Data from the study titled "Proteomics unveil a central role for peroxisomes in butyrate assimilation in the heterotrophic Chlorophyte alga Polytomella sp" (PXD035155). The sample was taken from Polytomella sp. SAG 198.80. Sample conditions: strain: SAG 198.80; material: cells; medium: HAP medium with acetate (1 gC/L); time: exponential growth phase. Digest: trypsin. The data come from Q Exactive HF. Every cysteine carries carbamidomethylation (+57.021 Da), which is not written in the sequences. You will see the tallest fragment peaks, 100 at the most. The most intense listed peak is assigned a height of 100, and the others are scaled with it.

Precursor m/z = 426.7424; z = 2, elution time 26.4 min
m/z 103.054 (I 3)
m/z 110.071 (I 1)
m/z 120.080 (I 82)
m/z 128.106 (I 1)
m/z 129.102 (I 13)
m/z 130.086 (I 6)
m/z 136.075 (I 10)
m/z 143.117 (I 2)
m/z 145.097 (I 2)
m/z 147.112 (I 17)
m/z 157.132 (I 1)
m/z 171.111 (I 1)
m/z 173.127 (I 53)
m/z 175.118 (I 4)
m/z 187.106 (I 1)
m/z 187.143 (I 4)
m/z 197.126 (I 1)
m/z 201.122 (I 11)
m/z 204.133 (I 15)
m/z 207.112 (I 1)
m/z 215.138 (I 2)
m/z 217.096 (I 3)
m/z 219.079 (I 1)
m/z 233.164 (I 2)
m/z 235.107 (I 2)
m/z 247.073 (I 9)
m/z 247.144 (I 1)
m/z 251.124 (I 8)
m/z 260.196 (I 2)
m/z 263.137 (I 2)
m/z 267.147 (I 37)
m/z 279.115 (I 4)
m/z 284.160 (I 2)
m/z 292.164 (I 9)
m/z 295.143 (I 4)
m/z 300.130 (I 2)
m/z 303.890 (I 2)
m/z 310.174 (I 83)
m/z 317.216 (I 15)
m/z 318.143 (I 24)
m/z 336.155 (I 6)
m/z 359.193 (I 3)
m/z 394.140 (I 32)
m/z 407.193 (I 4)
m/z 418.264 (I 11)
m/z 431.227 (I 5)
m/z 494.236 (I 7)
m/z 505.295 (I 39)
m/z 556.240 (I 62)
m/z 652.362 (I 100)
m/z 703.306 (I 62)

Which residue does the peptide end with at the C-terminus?
Lysine (K)

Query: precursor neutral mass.
851.470 Da, calculated as (m/z − 1.00728) × 2.

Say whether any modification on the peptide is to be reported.
No, nothing to report.

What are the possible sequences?
SLFSTIGK
Certainty: 99%
Other candidates: none in contention

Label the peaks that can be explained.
{"120.080": "imm(F)", "129.102": "y1-H2O", "130.086": "y1-NH3", "143.117": "IG-CO internal", "147.112": "y1", "171.111": "IG internal", "173.127": "a2", "187.106": "y2-NH3", "187.143": "TI-CO internal", "197.126": "TI-H2O internal", "201.122": "b2", "204.133": "y2", "207.112": "FS-CO internal", "215.138": "TI internal", "217.096": "FS-H2O internal", "235.107": "FS internal", "317.216": "y3", "318.143": "FST-H2O internal", "336.155": "FST internal", "359.193": "STIG internal", "418.264": "y4", "505.295": "y5", "652.362": "y6"}